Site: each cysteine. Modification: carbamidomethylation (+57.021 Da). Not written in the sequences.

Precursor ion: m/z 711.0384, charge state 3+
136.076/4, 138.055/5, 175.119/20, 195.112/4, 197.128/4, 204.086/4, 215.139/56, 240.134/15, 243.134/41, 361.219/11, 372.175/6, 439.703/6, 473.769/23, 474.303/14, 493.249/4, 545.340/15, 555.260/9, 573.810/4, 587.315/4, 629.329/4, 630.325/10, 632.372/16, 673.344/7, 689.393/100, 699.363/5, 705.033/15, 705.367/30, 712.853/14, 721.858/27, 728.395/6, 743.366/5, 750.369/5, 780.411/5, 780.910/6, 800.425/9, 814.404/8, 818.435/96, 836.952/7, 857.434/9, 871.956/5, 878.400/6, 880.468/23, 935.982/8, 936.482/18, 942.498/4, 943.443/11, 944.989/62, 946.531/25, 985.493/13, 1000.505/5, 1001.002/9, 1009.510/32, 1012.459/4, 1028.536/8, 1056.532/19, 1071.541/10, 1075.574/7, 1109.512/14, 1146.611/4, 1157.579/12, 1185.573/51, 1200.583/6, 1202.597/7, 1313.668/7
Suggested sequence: LEESLREQAEKEGSALSVR
Est. probability: 99%
Close rivals: none in contention
Modified residues: none | Monoisotopic mass: 2130.0917 Da | Precursor mass error: +0.8 ppm | Bonds covered: 17 of 18 | Protein's organism: Mus musculus | Measured neutral mass: 2130.093 Da | Residues whose order the peaks leave open: S17-V18
Peak assignments:
175.119: y1
215.139: a2
243.134: b2
361.219: y3
372.175: b3
473.769: y9^2
474.303: y4
493.249: b8^2
545.340: y5
573.810: y11^2
587.315: y16^3
629.329: y12-NH3^2
630.325: y17^3
632.372: y6
673.344: y18^3
689.393: y7
705.033: precursor-H2O^3
705.367: precursor-NH3^3
712.853: b12-H2O^2
721.858: b12^2
728.395: b6
750.369: b13^2
780.411: y14^2
780.910: y14^2 isotope
800.425: y8-H2O
818.435: y8
836.952: y15^2
857.434: b7
871.956: y16-NH3^2
880.468: y16^2
935.982: y17-H2O^2
936.482: y17-NH3^2
944.989: y17^2
946.531: y9
985.493: b8
1000.505: y18-H2O^2
1001.002: y18-NH3^2
1009.510: y18^2
1028.536: a9
1056.532: b9
1075.574: y10
1146.611: y11
1157.579: a10
1185.573: b10
1313.668: b11

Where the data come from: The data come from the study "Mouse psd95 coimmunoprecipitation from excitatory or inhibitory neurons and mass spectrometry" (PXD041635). The origin of the sample is Mus musculus. Sample details: genotype: PSD95-GFP knock-in, Cre in CaMKII excitatory neurons; neuron type: excitatory; extract: GFP nanobody pull-down of PSD95 complexes. Digestion: trypsin. MS instrument: LTQ | fragmentation: HCD.